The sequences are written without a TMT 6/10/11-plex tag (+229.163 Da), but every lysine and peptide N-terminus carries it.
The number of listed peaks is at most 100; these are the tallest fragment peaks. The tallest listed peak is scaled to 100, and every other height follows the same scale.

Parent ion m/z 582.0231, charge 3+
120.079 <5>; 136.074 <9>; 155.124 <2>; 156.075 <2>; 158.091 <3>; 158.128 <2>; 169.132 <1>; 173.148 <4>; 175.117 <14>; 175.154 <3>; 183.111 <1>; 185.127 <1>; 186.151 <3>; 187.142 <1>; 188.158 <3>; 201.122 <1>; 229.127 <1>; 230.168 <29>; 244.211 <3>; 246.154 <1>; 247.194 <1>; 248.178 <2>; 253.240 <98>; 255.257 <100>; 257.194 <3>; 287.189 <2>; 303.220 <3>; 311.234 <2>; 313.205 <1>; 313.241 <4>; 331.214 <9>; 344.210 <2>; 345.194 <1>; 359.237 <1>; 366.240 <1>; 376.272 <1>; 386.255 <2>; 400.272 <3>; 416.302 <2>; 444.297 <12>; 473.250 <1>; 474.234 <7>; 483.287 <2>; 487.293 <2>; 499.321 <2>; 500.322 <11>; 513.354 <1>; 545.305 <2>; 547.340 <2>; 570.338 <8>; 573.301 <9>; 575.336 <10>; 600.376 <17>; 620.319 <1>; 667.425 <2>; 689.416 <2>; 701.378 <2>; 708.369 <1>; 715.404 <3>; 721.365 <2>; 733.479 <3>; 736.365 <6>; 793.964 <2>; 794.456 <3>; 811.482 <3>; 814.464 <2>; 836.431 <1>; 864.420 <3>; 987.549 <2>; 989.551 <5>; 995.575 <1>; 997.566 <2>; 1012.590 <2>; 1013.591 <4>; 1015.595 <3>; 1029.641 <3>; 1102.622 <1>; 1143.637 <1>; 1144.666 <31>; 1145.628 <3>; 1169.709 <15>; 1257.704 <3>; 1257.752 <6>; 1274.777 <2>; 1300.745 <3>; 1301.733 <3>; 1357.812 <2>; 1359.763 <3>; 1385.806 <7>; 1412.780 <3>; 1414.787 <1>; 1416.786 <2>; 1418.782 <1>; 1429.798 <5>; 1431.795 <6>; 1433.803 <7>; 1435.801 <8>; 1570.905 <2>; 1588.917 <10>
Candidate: TIMPKDIQLAR, probability 99%
Elemental formula: C72[13C]8H140N18[15N]2O20S
Calculated mass: 1743.0483 Da
Share of listed intensity explained: 32%
Bond coverage: 9 of 10
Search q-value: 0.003
Measured neutral mass: 1743.047 Da
Cleavage: one end was not made by the enzyme
Assignments: 1144.666 (b6), 230.168 (intact tag), 600.376 (y5), 1169.709 (y8), 175.117 (y1), 444.297 (b2), 575.336 (b3), 331.214 (b1), 570.338 (PKD internal), 1385.806 (b8), 1257.752 (b7), 303.220 (a1), 158.091 (y1-NH3), 1300.745 (y9), 715.404 (y6), 811.482 (PKDIQ internal), 1029.641 (b5), 416.302 (a2), 701.378 (MPKD internal), 1357.812 (a8), 487.293 (y4), 547.340 (a3), 229.127 (y2-NH3), 246.154 (y2), 359.237 (y3)

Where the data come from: This sample is of Homo sapiens origin. Sample conditions: material: cells; strain: RKO; clinical group: colorectal carcinoma; extract: MHC class I immunoprecipitation (W6/32); tmt channels: four technical replicates of one cell line (126-129). The digestion used trypsin. Recorded on Orbitrap Exploris 480.